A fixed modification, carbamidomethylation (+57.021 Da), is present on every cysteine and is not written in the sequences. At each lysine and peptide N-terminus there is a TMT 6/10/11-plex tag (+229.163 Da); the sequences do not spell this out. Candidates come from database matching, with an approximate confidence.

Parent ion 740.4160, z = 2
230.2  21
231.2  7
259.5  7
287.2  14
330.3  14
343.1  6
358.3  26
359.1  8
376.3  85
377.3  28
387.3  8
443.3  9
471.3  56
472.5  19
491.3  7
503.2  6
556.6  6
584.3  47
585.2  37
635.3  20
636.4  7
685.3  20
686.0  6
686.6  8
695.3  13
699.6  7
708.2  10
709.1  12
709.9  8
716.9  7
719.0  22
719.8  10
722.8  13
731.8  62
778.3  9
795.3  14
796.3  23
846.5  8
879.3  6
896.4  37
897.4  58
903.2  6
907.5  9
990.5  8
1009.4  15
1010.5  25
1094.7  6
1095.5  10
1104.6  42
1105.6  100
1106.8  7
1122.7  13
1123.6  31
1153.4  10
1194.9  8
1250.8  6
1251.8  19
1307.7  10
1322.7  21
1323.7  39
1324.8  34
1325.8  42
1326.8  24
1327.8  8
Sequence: GALITCGSDK
Reliability: 0.99
Alternative assignments: none found
PTMs: only the fixed ones
Chemical formula: C57[13C]8H112N14[15N]2O20S
Theoretical neutral mass: 1478.8169 Da
Error: +0.4 ppm
Intensity explained: 46%
Cleavages seen: 8 of 9
Protein: Phospholipase A-2-activating protein (PAPYR_5636, A0ABQ8UKC3)
Protein positions: 86-95
Taxon: Paratrimastix pyriformis
Order not shown by the fragments: G7-S8
Ions assigned:
1105.6,y_8-17
376.3,y_1
471.3,b_3
584.3,b_4
1104.6,b_9
896.4,y_6
377.3,y_1 13C
358.3,b_2 or y_1-18
685.3,b_5
635.3,y_4
472.5,b_3 13C
1009.4,y_7
330.3,a_2
287.2,b_1
795.3,y_5
1122.7,y_8
443.3,a_3
778.3,y_5-17
636.4,y_4 13C
491.3,y_2
879.3,y_6-17

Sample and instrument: The analysed material came from Paratrimastix pyriformis. Experimental condition: material: cells; tmt channels: differential centrifugation subcellular fractions (LOPIT). The proteins had been digested by trypsin. MS/MS on Orbitrap Fusion, fragmentation by CID. The fragment scans are low resolution (about ±0.5 m/z).